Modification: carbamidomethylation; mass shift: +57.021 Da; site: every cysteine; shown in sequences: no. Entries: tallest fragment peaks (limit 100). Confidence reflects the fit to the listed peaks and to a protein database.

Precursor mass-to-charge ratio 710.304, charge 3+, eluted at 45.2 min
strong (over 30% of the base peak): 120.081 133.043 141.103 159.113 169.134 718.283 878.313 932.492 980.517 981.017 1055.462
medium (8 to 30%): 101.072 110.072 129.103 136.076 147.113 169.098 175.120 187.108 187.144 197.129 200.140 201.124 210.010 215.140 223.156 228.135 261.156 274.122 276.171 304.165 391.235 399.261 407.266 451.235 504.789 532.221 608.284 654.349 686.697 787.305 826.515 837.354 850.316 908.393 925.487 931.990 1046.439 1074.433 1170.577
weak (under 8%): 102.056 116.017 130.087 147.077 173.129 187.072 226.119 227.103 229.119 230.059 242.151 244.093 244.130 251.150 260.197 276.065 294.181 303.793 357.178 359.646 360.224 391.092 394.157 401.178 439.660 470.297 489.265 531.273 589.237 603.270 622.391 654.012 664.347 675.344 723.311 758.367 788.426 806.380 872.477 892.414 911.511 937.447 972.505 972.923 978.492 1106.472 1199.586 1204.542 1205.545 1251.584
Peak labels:
102.056 imm E
120.081 imm F
129.103 y1-H2O
130.087 y1-NH3
133.043 imm C(cam)
147.113 y1
276.171 y2-H2O
294.181 y2
359.646 b6++
391.235 y3
401.178 b3
439.660 b7++
532.221 b4
589.237 b5
608.284 y5
718.283 b6
723.311 y6
837.354 y7
850.316 a7
878.313 b7
908.393 y8
1046.439 a9
1055.462 y9
1074.433 b9
1251.584 y11
Candidates, best first: {"REDMGECPVFANDGCPFK": "very high, 99%"}
Mods: only the fixed ones
Theoretical neutral mass: 2127.8812 Da
Matched intensity: 34%
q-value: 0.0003
From protein: heme oxygenase (biliverdin-producing) (LOC116298139, A0A6P8I4I4)
Neutral mass: 2127.890 Da
Termini: one end was not made by the enzyme
Residues whose order the peaks leave open: R1-D3, P8-V9, G14-C15

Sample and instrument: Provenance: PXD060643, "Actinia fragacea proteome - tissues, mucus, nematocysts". Sample origin: Actinia fragacea. Digestion was done with trypsin. Fragmentation by HCD; spectra measured on Q Exactive HF.